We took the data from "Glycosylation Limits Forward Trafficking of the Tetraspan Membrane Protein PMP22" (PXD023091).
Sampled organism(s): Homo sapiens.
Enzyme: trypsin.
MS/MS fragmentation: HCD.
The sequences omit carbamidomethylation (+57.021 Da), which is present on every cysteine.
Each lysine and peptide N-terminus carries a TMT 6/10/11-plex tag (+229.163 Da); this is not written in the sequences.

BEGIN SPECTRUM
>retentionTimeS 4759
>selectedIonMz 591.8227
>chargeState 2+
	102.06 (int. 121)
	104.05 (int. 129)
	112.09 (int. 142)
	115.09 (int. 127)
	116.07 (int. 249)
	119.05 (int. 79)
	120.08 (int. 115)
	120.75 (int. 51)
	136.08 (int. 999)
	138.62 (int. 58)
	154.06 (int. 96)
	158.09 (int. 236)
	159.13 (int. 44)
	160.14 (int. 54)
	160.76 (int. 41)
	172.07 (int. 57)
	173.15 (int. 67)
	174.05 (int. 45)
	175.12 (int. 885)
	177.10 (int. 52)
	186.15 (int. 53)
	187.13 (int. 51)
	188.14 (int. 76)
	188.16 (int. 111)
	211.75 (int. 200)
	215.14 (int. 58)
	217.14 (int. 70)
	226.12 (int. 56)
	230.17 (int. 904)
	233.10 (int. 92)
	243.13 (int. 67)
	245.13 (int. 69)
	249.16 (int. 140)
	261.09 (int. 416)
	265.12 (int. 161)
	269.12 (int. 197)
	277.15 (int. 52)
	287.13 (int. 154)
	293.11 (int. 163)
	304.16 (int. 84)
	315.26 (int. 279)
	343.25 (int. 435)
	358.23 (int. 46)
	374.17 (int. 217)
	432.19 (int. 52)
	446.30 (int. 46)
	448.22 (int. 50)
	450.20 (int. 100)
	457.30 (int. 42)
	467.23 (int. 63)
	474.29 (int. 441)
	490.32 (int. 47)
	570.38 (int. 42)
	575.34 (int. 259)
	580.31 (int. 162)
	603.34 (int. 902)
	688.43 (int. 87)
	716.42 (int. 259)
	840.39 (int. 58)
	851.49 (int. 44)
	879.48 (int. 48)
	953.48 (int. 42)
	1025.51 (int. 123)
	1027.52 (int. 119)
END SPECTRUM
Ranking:
- LMELYER (prob. 99%)
PTMs: only the fixed ones
Monoisotopic mass: 1181.6317 Da
Error: -0.8 ppm
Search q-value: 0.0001
Measured neutral mass: 1181.631 Da
Stretches of unproven order: none
Fragment annotation:
175.12: y1
304.16: y2
467.23: y3
580.31: y4
840.39: y6
343.25: b1
474.29: b2
603.34: b3
716.42: b4
879.48: b5
158.09: y1-NH3
287.13: y2-NH3
450.20: y3-NH3
315.26: a1
446.30: a2
575.34: a3
688.43: a4
851.49: a5
215.14: EL-CO internal
233.10: ME-CO internal
243.13: EL internal
249.16: LY-CO internal
261.09: ME internal
265.12: YE-CO internal
277.15: LY internal
293.11: YE internal
374.17: MEL internal
102.06: imm(E)
104.05: imm(M)
112.09: imm(R-NH3)
136.08: imm(Y)
230.17: cleaved tag